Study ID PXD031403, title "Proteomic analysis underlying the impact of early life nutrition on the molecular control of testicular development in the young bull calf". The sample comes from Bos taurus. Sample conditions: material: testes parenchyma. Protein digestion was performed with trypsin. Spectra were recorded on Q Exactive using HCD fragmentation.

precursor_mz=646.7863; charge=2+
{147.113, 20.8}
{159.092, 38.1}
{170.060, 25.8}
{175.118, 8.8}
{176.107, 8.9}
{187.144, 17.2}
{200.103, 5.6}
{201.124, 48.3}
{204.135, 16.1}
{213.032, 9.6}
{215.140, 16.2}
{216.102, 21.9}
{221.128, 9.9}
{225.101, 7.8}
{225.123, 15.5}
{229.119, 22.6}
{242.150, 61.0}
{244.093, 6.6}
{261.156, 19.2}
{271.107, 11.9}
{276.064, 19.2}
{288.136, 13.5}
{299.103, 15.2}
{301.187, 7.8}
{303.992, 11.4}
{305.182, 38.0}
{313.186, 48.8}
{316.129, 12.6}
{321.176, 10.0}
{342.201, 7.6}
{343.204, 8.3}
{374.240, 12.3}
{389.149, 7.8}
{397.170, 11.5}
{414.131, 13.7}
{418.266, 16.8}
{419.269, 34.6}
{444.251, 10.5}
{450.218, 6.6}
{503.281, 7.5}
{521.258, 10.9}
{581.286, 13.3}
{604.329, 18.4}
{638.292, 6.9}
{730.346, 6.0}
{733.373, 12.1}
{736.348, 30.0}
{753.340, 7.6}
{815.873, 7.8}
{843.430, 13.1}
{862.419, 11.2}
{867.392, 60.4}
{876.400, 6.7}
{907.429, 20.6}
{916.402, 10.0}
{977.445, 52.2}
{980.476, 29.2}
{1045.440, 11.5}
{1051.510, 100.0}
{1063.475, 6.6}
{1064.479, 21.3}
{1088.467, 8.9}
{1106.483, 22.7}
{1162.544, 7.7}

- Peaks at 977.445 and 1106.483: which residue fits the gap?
  For a gap of 129.038, the match is glutamate (E), with residue mass 129.043.

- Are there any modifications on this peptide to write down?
  The answer is no.

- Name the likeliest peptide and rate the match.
  WEDEETELNK [99%]

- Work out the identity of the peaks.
  977.445 (y8), 159.092 (imm W), 1106.483 (y9), 147.113 (y1), 261.156 (y2), 604.329 (y5), 288.136 (a2), 316.129 (b2), 374.240 (y3), 733.373 (y6), 862.419 (y7), 1088.467 (y9-H2O), 503.281 (y4)
Further peaks fit a co-eluting peptide: IQAIMSQAESSK, charge 2, m/z 646.83; its peaks: 242.150 (b2), 313.186 (b3), 321.176 (y3), 450.218 (y4), 521.258 (y5), 736.348 (y7), 867.392 (y8), 980.476 (y9), 1051.510 (y10)